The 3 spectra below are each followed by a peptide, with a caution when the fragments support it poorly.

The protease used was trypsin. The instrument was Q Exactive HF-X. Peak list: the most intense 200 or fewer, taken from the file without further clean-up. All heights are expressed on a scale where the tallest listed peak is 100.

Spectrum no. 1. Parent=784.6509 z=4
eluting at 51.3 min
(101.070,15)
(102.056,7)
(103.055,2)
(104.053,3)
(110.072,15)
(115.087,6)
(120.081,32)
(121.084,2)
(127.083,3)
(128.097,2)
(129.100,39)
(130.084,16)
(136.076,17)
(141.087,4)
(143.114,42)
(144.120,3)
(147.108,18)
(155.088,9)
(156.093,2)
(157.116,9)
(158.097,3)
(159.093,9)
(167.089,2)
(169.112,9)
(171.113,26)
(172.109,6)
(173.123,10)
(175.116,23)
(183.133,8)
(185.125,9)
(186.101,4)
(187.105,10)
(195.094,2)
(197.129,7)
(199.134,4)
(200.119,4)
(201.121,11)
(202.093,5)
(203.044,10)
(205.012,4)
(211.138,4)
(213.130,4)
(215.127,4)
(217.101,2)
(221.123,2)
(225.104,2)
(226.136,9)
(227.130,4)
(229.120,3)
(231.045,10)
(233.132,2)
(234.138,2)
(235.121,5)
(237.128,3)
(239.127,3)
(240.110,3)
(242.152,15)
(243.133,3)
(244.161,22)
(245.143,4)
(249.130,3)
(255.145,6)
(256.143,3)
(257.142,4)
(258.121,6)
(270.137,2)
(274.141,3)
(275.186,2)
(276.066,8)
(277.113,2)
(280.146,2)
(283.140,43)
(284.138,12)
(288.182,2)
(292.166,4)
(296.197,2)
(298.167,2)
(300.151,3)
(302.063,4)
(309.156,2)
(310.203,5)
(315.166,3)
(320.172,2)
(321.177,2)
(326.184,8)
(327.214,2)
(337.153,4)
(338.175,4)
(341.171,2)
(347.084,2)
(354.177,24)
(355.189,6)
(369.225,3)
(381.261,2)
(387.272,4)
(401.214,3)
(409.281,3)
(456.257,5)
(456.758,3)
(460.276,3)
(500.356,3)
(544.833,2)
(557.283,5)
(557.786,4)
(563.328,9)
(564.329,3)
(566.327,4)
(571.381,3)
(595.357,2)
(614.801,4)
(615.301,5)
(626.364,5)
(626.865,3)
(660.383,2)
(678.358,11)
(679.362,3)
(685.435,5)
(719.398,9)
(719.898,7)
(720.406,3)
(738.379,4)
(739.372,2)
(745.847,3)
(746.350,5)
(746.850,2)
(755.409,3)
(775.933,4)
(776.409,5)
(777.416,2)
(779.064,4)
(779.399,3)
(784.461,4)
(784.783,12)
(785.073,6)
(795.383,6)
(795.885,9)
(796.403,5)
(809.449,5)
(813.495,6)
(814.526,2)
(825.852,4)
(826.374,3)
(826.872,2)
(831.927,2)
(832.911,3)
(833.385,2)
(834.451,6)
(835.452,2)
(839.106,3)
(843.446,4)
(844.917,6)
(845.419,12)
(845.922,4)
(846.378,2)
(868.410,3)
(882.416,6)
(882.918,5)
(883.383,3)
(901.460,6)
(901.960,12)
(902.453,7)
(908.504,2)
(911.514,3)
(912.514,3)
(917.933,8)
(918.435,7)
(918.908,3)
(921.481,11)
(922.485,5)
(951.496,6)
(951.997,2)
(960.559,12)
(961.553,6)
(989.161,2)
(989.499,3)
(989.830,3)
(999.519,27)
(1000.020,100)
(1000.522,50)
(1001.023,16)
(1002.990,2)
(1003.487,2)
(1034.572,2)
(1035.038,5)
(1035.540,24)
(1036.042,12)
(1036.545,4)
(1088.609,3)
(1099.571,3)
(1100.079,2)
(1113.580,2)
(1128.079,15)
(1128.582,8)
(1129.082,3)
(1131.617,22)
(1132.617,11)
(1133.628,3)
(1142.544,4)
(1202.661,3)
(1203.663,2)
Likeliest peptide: no peptide assigned

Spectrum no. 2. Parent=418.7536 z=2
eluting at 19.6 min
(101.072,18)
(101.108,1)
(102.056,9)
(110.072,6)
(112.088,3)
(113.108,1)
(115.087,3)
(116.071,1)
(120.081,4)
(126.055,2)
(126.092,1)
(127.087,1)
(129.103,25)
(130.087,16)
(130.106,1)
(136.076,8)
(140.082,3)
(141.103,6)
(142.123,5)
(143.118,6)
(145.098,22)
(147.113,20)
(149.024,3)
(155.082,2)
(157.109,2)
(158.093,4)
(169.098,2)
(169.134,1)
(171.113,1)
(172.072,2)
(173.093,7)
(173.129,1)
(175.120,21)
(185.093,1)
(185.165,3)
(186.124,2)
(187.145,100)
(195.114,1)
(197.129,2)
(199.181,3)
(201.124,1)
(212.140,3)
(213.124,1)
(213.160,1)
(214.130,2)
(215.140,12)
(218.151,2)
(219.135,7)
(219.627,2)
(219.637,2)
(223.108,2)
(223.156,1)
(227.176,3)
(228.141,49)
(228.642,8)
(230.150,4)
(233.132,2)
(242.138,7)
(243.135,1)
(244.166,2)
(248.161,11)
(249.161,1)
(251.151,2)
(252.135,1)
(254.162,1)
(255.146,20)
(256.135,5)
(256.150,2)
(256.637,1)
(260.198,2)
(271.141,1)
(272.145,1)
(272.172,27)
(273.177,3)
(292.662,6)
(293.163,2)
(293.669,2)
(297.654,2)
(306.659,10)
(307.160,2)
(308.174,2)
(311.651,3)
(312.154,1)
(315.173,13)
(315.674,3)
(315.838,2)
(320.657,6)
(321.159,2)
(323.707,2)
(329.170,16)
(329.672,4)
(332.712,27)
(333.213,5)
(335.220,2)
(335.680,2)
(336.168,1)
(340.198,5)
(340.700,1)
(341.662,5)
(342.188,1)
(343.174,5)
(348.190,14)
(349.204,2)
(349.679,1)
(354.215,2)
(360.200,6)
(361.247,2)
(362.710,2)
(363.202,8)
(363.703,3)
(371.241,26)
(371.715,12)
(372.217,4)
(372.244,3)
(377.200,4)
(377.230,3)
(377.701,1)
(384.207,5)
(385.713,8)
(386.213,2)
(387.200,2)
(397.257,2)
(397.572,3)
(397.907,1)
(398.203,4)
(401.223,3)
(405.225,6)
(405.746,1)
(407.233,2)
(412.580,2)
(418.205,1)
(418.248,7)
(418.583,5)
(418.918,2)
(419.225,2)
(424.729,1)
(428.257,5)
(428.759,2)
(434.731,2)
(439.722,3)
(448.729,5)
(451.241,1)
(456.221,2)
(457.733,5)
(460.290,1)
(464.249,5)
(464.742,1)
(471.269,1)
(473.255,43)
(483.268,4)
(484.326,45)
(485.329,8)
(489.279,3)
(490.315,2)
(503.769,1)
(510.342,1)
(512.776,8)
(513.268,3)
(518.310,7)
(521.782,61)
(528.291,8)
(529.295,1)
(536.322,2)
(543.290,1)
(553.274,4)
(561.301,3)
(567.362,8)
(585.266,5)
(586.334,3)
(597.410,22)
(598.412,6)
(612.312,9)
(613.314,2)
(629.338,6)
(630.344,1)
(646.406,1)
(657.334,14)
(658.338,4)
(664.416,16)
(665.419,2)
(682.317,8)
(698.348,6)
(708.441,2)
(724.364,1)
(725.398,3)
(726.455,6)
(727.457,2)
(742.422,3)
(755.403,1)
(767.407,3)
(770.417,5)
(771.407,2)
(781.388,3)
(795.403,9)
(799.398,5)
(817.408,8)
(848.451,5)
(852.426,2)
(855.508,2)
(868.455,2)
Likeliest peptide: TAPGLHLK
P(correct): 0.40
Peaks accounted for:
  101.108 imm. K
  110.072 imm. H
  129.103 y1-H2O
  130.087 y1-NH3
  130.106 y1-H2O 13C
  145.098 a2
  147.113 y1
  155.082 b2-H2O
  173.093 b2
  252.135 b3-H2O
  260.198 y2
  332.712 y6^2
  333.213 y6^2 13C
  397.257 y3
  510.342 y4
  567.362 y5
  664.416 y6
  665.419 y6 13C

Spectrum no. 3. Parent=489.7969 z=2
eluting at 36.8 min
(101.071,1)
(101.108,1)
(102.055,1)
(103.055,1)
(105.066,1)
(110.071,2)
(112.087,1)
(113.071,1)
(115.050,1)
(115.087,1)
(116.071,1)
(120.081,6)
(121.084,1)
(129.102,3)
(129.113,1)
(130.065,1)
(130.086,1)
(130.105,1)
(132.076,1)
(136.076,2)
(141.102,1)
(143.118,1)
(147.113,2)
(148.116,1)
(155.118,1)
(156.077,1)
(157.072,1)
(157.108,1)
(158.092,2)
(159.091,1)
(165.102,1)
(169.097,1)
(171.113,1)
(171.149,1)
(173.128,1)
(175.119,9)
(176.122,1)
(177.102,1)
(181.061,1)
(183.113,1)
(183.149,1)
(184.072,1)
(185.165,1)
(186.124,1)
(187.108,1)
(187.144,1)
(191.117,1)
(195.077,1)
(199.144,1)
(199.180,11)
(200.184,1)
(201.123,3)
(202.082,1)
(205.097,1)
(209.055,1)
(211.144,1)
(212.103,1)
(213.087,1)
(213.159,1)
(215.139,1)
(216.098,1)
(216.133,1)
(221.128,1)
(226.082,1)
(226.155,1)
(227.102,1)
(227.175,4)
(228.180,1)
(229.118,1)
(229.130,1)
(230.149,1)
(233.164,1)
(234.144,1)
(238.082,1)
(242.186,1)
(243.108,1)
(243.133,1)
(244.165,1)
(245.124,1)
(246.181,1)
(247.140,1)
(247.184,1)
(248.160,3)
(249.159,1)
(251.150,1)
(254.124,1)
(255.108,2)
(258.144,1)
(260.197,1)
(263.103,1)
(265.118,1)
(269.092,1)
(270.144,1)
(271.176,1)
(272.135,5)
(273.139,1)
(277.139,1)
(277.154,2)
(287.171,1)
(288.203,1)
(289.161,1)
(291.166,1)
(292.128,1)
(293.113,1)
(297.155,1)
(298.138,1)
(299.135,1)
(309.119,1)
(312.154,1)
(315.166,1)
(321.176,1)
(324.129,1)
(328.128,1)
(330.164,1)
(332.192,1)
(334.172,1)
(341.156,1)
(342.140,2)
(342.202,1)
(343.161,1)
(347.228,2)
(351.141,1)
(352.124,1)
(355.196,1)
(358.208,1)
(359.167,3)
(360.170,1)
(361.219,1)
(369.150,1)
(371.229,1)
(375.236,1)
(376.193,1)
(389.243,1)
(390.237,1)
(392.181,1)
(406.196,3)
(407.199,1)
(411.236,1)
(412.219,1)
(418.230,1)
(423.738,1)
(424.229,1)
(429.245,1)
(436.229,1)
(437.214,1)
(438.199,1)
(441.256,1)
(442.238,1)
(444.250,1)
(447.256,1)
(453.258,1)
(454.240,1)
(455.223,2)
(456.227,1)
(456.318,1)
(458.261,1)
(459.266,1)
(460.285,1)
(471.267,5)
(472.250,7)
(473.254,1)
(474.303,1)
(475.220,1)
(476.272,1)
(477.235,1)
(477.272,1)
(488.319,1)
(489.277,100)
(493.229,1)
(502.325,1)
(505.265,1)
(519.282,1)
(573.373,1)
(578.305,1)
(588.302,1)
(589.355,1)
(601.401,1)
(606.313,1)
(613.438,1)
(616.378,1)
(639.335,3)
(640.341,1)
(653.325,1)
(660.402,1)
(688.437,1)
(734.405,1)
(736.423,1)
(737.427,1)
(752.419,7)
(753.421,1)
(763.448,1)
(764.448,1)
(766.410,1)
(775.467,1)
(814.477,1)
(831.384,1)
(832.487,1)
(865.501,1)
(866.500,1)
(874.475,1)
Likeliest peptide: LLYSLIEK
P(correct): 0.60
Other candidates: LLLTDYLK (confidence 0.10)
Peaks accounted for for the leading candidate:
  101.108 imm. K
  102.055 imm. E
  129.102 y1-H2O
  130.086 y1-NH3
  136.076 imm. Y
  147.113 y1
  148.116 y1 13C
  199.180 a2
  200.184 a2 13C
  227.175 b2
  228.180 b2 13C
  258.144 y2-H2O
  371.229 y3-H2O
  389.243 y3
  390.237 b3
  477.272 internal-LYSL
  502.325 y4
  589.355 y5
  734.405 y6-H2O
  752.419 y6
  753.421 y6 13C
  814.477 b7-H2O
  832.487 b7
  865.501 y7
  866.500 y7 13C